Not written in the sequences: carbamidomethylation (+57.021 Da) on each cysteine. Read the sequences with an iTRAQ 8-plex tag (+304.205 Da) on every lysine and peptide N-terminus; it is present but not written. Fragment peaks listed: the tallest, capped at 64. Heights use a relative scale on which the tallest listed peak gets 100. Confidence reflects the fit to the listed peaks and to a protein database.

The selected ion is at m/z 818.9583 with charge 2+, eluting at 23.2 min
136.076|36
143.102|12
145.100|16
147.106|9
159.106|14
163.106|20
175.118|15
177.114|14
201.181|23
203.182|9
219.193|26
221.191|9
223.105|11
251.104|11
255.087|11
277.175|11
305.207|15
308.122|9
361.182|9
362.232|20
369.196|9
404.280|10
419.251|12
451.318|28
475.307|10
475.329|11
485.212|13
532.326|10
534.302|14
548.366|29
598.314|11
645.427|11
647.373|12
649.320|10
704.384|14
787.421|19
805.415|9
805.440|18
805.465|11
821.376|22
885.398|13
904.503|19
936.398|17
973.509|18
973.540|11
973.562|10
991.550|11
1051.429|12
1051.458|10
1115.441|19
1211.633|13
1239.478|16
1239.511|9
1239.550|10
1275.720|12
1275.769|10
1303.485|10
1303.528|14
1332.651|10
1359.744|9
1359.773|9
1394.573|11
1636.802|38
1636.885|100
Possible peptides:
  VYDEFVEK - 90%
PTMs: only the fixed ones; Molecular formula: C62[13C]14H117N15[15N]2O22; Calculated monoisotopic mass: 1635.8969 Da; Precursor error: +3.1 ppm; Intensity explained: 7%; Bond coverage: 2 of 7; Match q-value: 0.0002
Explained peaks:
136.076|36 (imm Y)
143.102|12 (?)
145.100|16 (?)
147.106|9 (?)
159.106|14 (?)
163.106|20 (?)
175.118|15 (?)
177.114|14 (?)
201.181|23 (?)
203.182|9 (?)
219.193|26 (?)
221.191|9 (?)
223.105|11 (?)
251.104|11 (?)
255.087|11 (?)
277.175|11 (?)
305.207|15 (?)
308.122|9 (?)
361.182|9 (?)
362.232|20 (?)
369.196|9 (?)
404.280|10 (b1)
419.251|12 (?)
451.318|28 (y1)
475.307|10 (?)
475.329|11 (?)
485.212|13 (?)
532.326|10 (?)
534.302|14 (?)
548.366|29 (?)
598.314|11 (?)
645.427|11 (?)
647.373|12 (?)
649.320|10 (?)
704.384|14 (?)
787.421|19 (?)
805.415|9 (?)
805.440|18 (?)
805.465|11 (?)
821.376|22 (?)
885.398|13 (?)
904.503|19 (?)
936.398|17 (?)
973.509|18 (?)
973.540|11 (?)
973.562|10 (?)
991.550|11 (?)
1051.429|12 (?)
1051.458|10 (?)
1115.441|19 (?)
1211.633|13 (?)
1239.478|16 (?)
1239.511|9 (?)
1239.550|10 (?)
1275.720|12 (?)
1275.769|10 (?)
1303.485|10 (?)
1303.528|14 (?)
1332.651|10 (?)
1359.744|9 (?)
1359.773|9 (?)
1394.573|11 (?)
1636.802|38 (?)
1636.885|100 (?)
Likely co-fragmented peptide: GIGDGTVSYGMDDGDDIYM(ox)R [z=3] - y1 (175.118) | b5 (704.384) | b6 (805.440) | b7 (904.503) | y11 (1303.485)

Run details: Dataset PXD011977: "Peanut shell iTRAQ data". The sample was prepared from Arachis hypogaea. iTRAQ-labelled peptides pooled, fractionated by high-pH (pH 9.8) reversed-phase HPLC on a Prominence system, fractions analysed on a TripleTOF 5600. Sample details: run type: fraction series; material: shell; extract: high-pH reversed-phase peptide fraction; itraq channels: mixed treatment conditions. The protease used was trypsin. Acquired on TripleTOF 5600.